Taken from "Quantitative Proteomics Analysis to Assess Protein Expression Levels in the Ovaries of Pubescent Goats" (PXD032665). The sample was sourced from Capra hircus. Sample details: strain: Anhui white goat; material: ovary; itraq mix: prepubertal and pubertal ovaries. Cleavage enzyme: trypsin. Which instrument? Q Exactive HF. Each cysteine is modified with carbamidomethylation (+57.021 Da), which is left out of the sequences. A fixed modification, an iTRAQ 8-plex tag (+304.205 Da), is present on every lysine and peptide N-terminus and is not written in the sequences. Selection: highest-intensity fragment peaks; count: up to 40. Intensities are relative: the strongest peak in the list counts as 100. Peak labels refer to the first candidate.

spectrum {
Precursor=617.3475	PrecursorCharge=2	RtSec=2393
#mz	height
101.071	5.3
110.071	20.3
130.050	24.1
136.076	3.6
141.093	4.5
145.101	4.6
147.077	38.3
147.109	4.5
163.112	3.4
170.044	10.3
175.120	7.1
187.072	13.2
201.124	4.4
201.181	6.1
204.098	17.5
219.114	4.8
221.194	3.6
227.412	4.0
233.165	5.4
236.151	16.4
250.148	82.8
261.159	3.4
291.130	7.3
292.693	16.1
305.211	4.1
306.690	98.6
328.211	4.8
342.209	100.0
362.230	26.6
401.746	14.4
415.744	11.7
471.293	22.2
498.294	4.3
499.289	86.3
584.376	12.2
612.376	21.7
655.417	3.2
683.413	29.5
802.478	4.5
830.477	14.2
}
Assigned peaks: {"y1 +Q": 147.08, "y2 +G": 204.10, "y3 +S": 291.13, "b1 +G": 362.23, "b2 +H": 499.29, "b3 +L": 612.38, "b4 +A": 683.41, "b4++": 342.21, "b5 +F": 830.48, "b5++": 415.74, "y1-NH3": 130.05, "y2-NH3": 187.07, "a2": 471.29, "a3": 584.38, "a4": 655.42, "int. LS": 201.12, "int. AF": 219.11, "int. FL-CO": 233.17, "int. FL": 261.16, "imm Q": 101.07, "imm H": 110.07, "intact tag": 305.21}
Matches:
* GHLAFLSGQ [99%]
Theoretical neutral mass: 1232.6820 Da; Error: -1.3 ppm; Share of listed intensity explained: 62%; Backbone bonds with an ion: 8 of 8; Precursor neutral mass: 1232.680 Da; Residues whose order the peaks leave open: none